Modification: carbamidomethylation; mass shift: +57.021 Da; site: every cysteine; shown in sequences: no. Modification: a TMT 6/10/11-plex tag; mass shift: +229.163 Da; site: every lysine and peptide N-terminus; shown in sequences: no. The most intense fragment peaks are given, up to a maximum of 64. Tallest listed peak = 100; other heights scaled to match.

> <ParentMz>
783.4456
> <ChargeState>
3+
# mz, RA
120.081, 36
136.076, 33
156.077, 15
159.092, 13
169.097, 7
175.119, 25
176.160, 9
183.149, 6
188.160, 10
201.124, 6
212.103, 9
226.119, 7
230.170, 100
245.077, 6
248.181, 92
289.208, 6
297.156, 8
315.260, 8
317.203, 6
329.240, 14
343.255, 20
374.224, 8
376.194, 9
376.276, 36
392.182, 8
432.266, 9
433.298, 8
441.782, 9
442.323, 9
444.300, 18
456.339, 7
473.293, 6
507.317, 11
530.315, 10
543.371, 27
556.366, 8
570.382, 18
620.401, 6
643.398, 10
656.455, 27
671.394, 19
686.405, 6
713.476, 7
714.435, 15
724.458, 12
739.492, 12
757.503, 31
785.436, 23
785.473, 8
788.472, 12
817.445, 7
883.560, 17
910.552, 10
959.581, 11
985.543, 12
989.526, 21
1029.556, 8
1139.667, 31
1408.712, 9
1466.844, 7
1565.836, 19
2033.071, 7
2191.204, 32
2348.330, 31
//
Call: SGVGIAAMSVMRPELIMK
Conf.: 0.90
Mods: only the fixed ones | Calculated mass: 2347.3195 Da | Error: -1.9 ppm | Cleavages seen: 11 of 17 | Residues whose order the peaks leave open: M8-R12, P13-L15
Identified fragments:
230.170: cleaved tag
289.208: a1
317.203: b1
374.224: b2
376.276: y1
473.293: b3
507.317: y2
530.315: b4
620.401: y3
643.398: b5
714.435: b6
785.473: b7
959.581: y6
985.543: b9-H2O
2348.330: precursor

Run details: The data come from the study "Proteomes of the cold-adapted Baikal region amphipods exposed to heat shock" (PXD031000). Sample conditions: organism: Eulimnogammarus cyaneus; material: whole body; mixed conditions: heat shock (24.6 °C, 24 h), control 6 °C before and after exposition, pooled reference. The digesting enzyme was trypsin. Measurements were performed with Q Exactive as the instrument. Fragments with a clear isotope pattern were recalculated as singly charged ions.